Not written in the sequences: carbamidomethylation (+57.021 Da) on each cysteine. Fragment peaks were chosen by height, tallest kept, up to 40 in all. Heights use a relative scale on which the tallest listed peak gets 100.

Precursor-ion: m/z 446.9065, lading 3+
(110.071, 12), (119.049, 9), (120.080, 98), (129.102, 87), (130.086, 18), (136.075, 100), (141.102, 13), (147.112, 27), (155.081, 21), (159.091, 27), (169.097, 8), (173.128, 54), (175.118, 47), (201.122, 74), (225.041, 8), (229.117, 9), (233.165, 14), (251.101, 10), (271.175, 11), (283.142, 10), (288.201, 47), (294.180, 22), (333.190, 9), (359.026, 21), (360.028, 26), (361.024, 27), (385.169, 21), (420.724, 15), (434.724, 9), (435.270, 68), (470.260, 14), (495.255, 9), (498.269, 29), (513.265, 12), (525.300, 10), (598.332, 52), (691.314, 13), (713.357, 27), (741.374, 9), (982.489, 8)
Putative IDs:
- DLKPATDYFLR (confidence 0.99)
Chemical formula: C62H95N15O18
Calculated mass: 1337.6980 Da
Intensity explained: 54%
Bonds covered: 8 of 10
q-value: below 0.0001
From protein: Fibronectin type-III domain-containing protein 3A,Fibronectin type-III domain-containing protein 3a (MEDL_8284, A0A8S3QI16)
Protein positions: 266-276
Order not shown by the fragments: D1-L2, P4-A5
Peak identities:
(110.071, 12) ?, (119.049, 9) ?, (120.080, 98) F immonium, (129.102, 87) ?, (130.086, 18) ?, (136.075, 100) Y immonium, (141.102, 13) PA-CO internal, (147.112, 27) ?, (155.081, 21) ?, (159.091, 27) ?, (169.097, 8) PA internal, (173.128, 54) ?, (175.118, 47) y1, (201.122, 74) a2, (225.041, 8) ?, (229.117, 9) b2, (233.165, 14) ?, (251.101, 10) ?, (271.175, 11) y2-NH3, (283.142, 10) ?, (288.201, 47) y2, (294.180, 22) ?, (333.190, 9) ?, (359.026, 21) ?, (360.028, 26) ?, (361.024, 27) ?, (385.169, 21) PATD internal, (420.724, 15) ?, (434.724, 9) ?, (435.270, 68) y3, (470.260, 14) ?, (495.255, 9) ?, (498.269, 29) ?, (513.265, 12) ?, (525.300, 10) b5, (598.332, 52) y4, (691.314, 13) ?, (713.357, 27) y5, (741.374, 9) b7, (982.489, 8) y8

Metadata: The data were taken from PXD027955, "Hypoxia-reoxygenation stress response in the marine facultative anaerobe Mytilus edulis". The specimen is from Mytilus edulis. Experimental condition: material: digestive gland mitochondria; extract: phosphoprotein enrichment; treatment: normoxic control. Protease for the digest: trypsin. The instrument was Q Exactive.